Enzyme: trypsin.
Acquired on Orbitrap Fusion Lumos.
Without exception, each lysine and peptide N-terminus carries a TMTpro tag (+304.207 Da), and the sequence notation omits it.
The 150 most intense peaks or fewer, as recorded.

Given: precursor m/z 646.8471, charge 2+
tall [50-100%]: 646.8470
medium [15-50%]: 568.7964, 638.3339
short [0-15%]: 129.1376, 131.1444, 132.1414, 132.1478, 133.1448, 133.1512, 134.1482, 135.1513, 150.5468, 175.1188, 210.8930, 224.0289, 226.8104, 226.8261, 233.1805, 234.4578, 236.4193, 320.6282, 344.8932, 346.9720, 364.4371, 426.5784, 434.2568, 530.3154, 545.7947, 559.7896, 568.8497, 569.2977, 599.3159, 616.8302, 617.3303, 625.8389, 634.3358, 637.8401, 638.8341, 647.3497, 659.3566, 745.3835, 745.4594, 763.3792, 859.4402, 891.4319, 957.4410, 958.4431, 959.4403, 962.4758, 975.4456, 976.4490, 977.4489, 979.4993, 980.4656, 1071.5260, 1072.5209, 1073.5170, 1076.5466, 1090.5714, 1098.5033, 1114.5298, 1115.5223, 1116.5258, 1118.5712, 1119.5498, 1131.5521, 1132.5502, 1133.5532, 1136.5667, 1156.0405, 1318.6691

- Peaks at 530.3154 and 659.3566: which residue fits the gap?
  The gap comes to 129.0412. The residue that fits is glutamate (E), residue mass 129.0426.

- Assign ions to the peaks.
  precursor 2+ (646.85), precursor-NH3 2+ (638.33), y_1 (175.12), precursor 2+ isotope (647.35), b_7 (1118.57), reporter (131.14), reporter (133.14), reporter (132.15), reporter (132.14), reporter (129.14), precursor-H2O 2+ (637.84), y_7 (859.44), y_4 (530.32), b_1 (434.26), b_4 (763.38), reporter (133.15), y_5 (659.36), reporter (134.15), b_7 2+ (559.79), b_3 (634.34), precursor-NH3 2+ isotope (638.83), b_5 (891.43), b_6 (962.48), reporter (135.15)

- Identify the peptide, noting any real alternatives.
  EAEEQARR - confident

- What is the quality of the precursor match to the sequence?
  Against the calculated m/z of 646.8475, the error is -0.7 ppm.

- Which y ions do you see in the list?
  y1, y4, y5 and y7.

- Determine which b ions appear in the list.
  b1, b3, b4, b5, b6 and b7.

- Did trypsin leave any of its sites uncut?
  1 skipped, after R7.